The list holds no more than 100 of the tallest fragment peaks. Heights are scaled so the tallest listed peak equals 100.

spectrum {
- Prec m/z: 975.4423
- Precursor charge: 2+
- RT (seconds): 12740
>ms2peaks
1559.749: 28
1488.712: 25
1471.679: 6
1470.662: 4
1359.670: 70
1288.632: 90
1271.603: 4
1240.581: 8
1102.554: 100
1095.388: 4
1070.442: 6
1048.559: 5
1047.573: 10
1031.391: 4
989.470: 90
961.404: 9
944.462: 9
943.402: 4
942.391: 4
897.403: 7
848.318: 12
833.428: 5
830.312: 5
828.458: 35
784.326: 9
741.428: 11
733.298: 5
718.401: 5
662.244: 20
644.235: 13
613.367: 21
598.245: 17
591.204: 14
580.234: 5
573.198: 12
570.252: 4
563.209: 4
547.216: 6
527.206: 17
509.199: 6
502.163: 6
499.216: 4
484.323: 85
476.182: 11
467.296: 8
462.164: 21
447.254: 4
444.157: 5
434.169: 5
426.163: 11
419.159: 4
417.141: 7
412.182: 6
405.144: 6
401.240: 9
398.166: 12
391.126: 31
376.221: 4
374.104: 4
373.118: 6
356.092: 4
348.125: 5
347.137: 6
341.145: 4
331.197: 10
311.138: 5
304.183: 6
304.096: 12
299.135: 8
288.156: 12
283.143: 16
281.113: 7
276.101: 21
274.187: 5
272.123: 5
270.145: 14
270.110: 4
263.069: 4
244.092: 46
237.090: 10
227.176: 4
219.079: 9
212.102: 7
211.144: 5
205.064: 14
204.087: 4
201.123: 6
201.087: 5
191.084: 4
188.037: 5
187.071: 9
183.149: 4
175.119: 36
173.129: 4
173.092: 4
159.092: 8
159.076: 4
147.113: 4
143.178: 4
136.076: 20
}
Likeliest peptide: DAGM[Oxidation]AEAWLC[Carboxymethyl]SQEPLVR 99%
Molecular formula: C82H128N22O29S2 | Cleavages seen: 14 of 16 | Measured neutral mass: 1948.870 Da
Annotation: a2 159.076; immonium W 159.092; internal AE-CO 173.092; y1 175.119; internal PL-CO 183.149; b2 187.071; internal M[Oxidation]A-CO 191.084; internal AE 201.087; internal GM[Oxidation] 205.064; internal PL 211.144; internal M[Oxidation]A 219.079; b3 244.092; internal AEA 272.123; y2 274.187; internal AGM[Oxidation] 276.101; internal AGM[Oxidation]A 347.137; internal M[Oxidation]AE 348.125; b4-H2O 373.118; b4 391.126; b5-CH4SO 398.166; internal GM[Oxidation]AE 405.144; internal M[Oxidation]AEA 419.159; a5 434.169; b5-H2O 444.157; b5 462.164; y4-NH3 467.296; y4 484.323; b6-CH4SO 527.206; a6 563.209; b6-H2O 573.198; b6 591.204; b7-CH4SO 598.245; y5 613.367; b7-H2O 644.235; b7 662.244; y6 741.428; b8-CH4SO 784.326; y7 828.458; b8-H2O 830.312; b8 848.318; b9-CH4SO 897.403; b9-H2O 943.402; b9 961.404; y8 989.470; y9 1102.554; y10-NH3 1271.603; y10 1288.632; y11 1359.670; y12-NH3 1471.679; y12 1488.712; y13 1559.749

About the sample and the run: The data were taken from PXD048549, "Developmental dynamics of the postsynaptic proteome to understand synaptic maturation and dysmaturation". Species in the dataset: Callithrix jacchus and Mus musculus. The study tracks how the protein composition of the postsynaptic density changes during brain development in mice (2 to 12 weeks) and common marmosets (0 to 24 months) using label-free proteomics of purified postsynaptic density fractions. This dataset holds a single marmoset brain run, so it supports no within-dataset comparison. Sample conditions: health: normal; time: adult; extract: postsynaptic density fraction. Protein cleavage by trypsin. Measured on Q Exactive HF-X (HCD).